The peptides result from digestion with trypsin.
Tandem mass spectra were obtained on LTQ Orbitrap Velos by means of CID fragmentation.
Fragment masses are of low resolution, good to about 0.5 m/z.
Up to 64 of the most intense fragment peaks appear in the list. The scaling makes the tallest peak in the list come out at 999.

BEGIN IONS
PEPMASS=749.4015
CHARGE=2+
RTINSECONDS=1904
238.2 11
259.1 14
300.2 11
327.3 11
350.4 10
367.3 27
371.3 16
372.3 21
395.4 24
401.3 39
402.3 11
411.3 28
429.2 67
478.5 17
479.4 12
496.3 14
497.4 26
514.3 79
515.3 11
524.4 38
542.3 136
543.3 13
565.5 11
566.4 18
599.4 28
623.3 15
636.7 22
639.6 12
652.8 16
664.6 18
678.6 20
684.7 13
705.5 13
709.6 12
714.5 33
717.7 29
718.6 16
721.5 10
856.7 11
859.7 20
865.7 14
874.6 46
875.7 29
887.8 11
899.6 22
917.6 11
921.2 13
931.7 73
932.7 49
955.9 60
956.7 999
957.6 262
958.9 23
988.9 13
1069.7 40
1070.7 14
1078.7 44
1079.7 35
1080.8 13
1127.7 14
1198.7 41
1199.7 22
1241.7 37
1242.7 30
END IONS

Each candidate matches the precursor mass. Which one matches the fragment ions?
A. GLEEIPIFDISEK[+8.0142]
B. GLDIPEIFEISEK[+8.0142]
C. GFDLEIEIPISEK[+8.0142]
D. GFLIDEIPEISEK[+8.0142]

Answer: A (GLEEIPIFDISEK[+8.0142]). b and y ions matched in the spectrum: 14 for A, 4 for B, 3 for C and 2 for D.

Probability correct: 99%
Peak annotations:
- 956.7: y8+
- 957.6: y8+ isotope
- 542.3: b5+
- 514.3: a5+
- 429.2: b4+
- 1198.7: y10+
- 1069.7: y9+
- 401.3: a4+
- 524.4: b5-H2O+
- 599.4: y5+
- 411.3: b4-H2O+
- 899.6: b8+
- 1199.7: y10+ isotope
- 1070.7: y9+ isotope
- 543.3: b5+ isotope